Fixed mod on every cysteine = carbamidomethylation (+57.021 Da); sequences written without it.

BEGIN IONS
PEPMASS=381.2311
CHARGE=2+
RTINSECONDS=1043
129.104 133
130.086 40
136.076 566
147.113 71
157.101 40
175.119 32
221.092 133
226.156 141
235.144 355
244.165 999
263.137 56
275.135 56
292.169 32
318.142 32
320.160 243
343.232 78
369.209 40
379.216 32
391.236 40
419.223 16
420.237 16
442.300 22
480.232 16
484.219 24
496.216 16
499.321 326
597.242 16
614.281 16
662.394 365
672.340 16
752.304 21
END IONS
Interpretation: VYGVVPK
Estimated probability: 0.99
Molecular formula: C37H60N8O9 | Calculated monoisotopic mass: 760.4483 Da | Precursor error: -0.9 ppm | Intensity explained: 83% | Bonds covered: 6 of 6 | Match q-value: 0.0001 | Protein: Uncharacterized protein (A0A5F9DQ70) | Organism: Oryctolagus cuniculus | Precursor neutral mass: 760.448 Da | Stretches of unproven order: none
Fragment assignments: 147.113 (y1 +K) | 244.165 (y2 +P) | 343.232 (y3 +V) | 442.300 (y4 +V) | 499.321 (y5 +G) | 662.394 (y6 +Y) | 263.137 (b2 +VY) | 320.160 (b3 +G) | 419.223 (b4 +V) | 130.086 (y1-NH3) | 235.144 (a2) | 292.169 (a3) | 221.092 (int(YG)) | 136.076 (imm Y)

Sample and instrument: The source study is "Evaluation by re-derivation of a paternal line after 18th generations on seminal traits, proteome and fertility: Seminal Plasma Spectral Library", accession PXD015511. Sample from Oryctolagus cuniculus. Sample details: strain: paternal line R; material: seminal plasma; extract: 1D SDS-PAGE gel slices, in-gel trypsin digest. Enzyme used for proteolysis: trypsin. The experiment used TripleTOF 5600 as its mass spectrometer.